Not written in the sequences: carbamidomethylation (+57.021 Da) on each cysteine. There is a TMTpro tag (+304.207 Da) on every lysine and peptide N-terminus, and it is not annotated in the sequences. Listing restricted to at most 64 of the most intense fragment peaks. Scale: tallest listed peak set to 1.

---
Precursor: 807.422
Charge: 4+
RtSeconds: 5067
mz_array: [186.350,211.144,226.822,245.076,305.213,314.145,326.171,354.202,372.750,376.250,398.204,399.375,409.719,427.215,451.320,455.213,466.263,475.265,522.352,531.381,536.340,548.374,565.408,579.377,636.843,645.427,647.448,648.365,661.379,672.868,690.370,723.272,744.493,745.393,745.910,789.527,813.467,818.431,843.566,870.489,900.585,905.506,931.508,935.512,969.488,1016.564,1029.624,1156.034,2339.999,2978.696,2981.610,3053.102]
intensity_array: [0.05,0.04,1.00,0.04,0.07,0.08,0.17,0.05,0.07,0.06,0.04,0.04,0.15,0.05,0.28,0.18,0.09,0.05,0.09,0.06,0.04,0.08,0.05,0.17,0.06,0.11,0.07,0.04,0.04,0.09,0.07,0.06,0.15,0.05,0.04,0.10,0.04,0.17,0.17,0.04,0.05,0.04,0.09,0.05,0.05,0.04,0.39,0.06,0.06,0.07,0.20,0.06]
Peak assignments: 451.320 y_1 +K, 522.352 y_2 +A, 579.377 y_3 +G, 969.488 y_6 +NEM(+15.99), 376.250 b_1 +A, 690.370 b_4 +EGQ, 818.431 b_5 +Q, 931.508 b_6 +L, 305.213 cleaved tag
Candidate peptides:
1) AEGQQLVNQAMGGILQDSINEM(+15.99)GAK	85%
Calculated monoisotopic mass: 3225.6619 Da
Share of listed intensity explained: 19%
Cleavages seen: 8 of 24

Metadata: Digestion: trypsin. Acquired on Orbitrap Fusion Lumos.